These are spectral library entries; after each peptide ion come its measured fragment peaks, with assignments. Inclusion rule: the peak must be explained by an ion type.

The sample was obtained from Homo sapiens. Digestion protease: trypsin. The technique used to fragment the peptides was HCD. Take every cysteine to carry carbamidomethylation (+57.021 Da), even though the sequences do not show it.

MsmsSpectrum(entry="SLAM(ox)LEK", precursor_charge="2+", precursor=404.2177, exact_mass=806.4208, mz=[129.102, 130.087, 147.113, 157.134, 173.129, 185.129, 201.123, 219.080, 243.134, 258.145, 261.125, 272.161, 276.156, 332.164, 389.240, 390.169, 461.206, 472.279, 536.275, 543.314, 607.313], i=[48, 35, 60, 19, 1000, 14, 107, 76, 26, 63, 12, 16, 55, 43, 92, 12, 28, 35, 42, 399, 350], ion=["y1-H2O", "y1-NH3", "y1", "internal LA-CO", "a2", "internal LA", "b2", "internal AM(ox)", "internal LE", "y2-H2O", "internal M(ox)L", "b3", "y2", "internal LAM(ox)", "y3", "internal M(ox)LE", "internal AM(ox)LE", "y4-CH4SO", "y4", "y5-CH4SO", "y5"])
Confidence: very high, 99%

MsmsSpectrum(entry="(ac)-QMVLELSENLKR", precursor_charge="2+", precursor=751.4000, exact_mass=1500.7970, mz=[143.081, 171.076, 175.119, 203.121, 231.115, 302.117, 373.190, 401.185, 416.298, 514.268, 530.337, 551.317, 659.382, 666.370, 666.872, 746.417, 859.501, 988.541, 1101.621, 1331.731], i=[61, 998, 218, 153, 79, 995, 61, 774, 51, 247, 94, 158, 173, 58, 88, 507, 593, 817, 1000, 84], ion=["a1", "b1", "y1", "internal MV-CO", "internal MV", "b2", "a3", "b3", "y3", "b4", "y4", "y9++", "y5", "y11++", "y11++ isotope", "y6", "y7", "y8", "y9", "y11"])
Confidence: high, 90%

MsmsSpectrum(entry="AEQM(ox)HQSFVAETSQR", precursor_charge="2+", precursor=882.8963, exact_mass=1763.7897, mz=[175.119, 329.145, 390.209, 476.181, 491.256, 549.240, 585.244, 613.240, 620.298, 645.314, 677.303, 686.831, 691.338, 718.825, 741.296, 774.355, 790.411, 850.901, 851.402, 874.391, 937.471, 1024.504, 1152.561, 1289.620], i=[161, 130, 96, 76, 266, 109, 114, 90, 105, 228, 107, 46, 428, 65, 137, 110, 154, 841, 1000, 162, 250, 519, 468, 271], ion=["y1", "b3", "y3", "b4", "y4", "b5-CH4SO", "a5", "b5", "y5", "y11++", "b6-CH4SO", "y12-CH4SO++", "y6", "y12++", "b6", "y13-NH3++", "y7", "precursor-CH4SO++", "precursor-CH4SO++ isotope", "precursor-NH3++", "y8", "y9", "y10", "y11"])
Confidence: very high, 99%